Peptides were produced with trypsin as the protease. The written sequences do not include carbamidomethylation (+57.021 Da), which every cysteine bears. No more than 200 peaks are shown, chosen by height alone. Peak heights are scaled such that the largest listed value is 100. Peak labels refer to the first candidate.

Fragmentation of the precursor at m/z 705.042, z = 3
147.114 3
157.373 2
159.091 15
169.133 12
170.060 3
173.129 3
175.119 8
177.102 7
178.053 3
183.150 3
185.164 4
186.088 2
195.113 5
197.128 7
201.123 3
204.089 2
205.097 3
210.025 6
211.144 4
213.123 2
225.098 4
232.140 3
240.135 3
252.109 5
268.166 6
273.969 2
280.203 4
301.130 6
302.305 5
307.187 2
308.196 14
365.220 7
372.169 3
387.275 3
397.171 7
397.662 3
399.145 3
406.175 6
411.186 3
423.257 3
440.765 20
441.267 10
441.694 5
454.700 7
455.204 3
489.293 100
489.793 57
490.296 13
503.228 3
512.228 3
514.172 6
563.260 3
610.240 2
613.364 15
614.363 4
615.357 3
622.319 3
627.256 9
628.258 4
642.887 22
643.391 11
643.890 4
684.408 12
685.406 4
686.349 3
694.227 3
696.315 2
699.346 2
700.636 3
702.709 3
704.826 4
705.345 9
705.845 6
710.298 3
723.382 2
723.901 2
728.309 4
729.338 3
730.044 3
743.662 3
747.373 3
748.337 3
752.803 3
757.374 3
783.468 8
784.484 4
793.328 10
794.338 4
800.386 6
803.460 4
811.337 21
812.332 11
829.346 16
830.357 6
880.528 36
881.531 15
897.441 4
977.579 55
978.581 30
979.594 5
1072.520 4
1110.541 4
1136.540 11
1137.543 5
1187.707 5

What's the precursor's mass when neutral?
2112.104 Da, calculated as (m/z − 1.00728) × 3.

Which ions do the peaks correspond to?
m/z 175.119: y1
m/z 387.275: y3
m/z 613.364: y5
m/z 307.187: y5++
m/z 684.408: y6
m/z 783.468: y7
m/z 880.528: y8
m/z 440.765: y8++
m/z 977.579: y9
m/z 489.293: y9++
m/z 1187.707: y11
m/z 642.887: y12++
m/z 252.109: b2
m/z 399.145: b3
m/z 514.172: b4
m/z 627.256: b5
m/z 728.309: b6
m/z 829.346: b7
m/z 512.228: b9++
m/z 1136.540: b10
m/z 563.260: b5-CH4SO
m/z 710.298: b6-H2O
m/z 811.337: b7-H2O
m/z 406.175: b7-H2O++
m/z 454.700: b8-H2O++
m/z 503.228: b9-H2O++
m/z 169.133: internal PV-CO
m/z 183.150: internal PL-CO
m/z 195.113: internal PP
m/z 197.128: internal PV
m/z 211.144: internal PL
m/z 268.166: internal PVA
m/z 308.196: internal PPL
m/z 365.220: internal PPVA
m/z 441.267: y8++ isotope
m/z 455.204: b8-H2O++ isotope
m/z 489.793: y9++ isotope
m/z 490.296: y9++ 2nd isotope
m/z 614.363: y5 isotope
m/z 628.258: b5 isotope
m/z 643.391: y12++ isotope
m/z 643.890: y12++ 2nd isotope
m/z 685.406: y6 isotope
m/z 830.357: b7 isotope
m/z 881.531: y8 isotope
m/z 978.581: y9 isotope
m/z 1137.543: b10 isotope

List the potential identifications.
1. NHM[+15.9949]DITTPPLPPVAPEVLR, 99%

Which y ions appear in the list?
y1, y3, y5, y6, y7, y8, y9, y11 and y12.

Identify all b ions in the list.
b2, b3, b4, b5, b6, b7, b9 and b10.

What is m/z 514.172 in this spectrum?
Ion b4 is the peak at m/z 514.172: the first 4 residues (NHMD), charge 1+.